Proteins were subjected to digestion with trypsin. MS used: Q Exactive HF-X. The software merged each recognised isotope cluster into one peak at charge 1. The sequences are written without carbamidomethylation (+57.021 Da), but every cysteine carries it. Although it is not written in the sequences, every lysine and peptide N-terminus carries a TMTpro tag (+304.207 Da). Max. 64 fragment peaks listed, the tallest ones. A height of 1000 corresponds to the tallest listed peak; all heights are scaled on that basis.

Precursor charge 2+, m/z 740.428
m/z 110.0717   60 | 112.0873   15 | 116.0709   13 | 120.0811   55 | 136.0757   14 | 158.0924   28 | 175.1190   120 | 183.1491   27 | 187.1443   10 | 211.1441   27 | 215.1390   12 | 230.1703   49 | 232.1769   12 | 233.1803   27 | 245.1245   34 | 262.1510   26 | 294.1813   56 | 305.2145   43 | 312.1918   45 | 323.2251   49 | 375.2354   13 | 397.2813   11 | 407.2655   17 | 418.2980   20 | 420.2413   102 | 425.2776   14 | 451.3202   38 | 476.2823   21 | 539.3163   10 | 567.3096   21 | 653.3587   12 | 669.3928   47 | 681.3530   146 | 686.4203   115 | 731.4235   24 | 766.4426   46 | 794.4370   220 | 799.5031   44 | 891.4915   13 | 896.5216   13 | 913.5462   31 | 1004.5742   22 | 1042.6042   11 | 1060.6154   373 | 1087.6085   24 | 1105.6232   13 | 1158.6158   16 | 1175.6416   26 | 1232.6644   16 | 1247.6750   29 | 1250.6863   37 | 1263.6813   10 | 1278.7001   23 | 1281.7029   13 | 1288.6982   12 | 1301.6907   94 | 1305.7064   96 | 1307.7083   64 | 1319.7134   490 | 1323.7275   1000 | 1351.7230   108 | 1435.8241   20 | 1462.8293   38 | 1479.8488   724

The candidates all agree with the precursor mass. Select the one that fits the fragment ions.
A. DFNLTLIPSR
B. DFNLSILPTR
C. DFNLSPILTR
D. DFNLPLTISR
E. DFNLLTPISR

Candidate D. Matches among the b and y ions: 11 for A, 10 for B, 10 for C, 15 for D and 13 for E.

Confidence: near certain, 99%
Ions assigned:
mz,ion
112.0873,immonium R-NH3
120.0811,immonium F
158.0924,y1-NH3
175.1190,y1
245.1245,y2-NH3
262.1510,y2
294.1813,internal PLT-H2O
305.2145,intact tag
312.1918,internal PLT
375.2354,y3
420.2413,b1
425.2776,internal LPLT
476.2823,y4
539.3163,a2
567.3096,b2
653.3587,a3
669.3928,y6-NH3
681.3530,b3
686.4203,y6
731.4235,prec-H2O++
766.4426,a4
794.4370,b4
799.5031,y7
891.4915,b5
896.5216,y8-NH3
913.5462,y8
1004.5742,b6
1042.6042,y9-H2O
1060.6154,y9
1087.6085,b7-H2O
1105.6232,b7
1479.8488,prec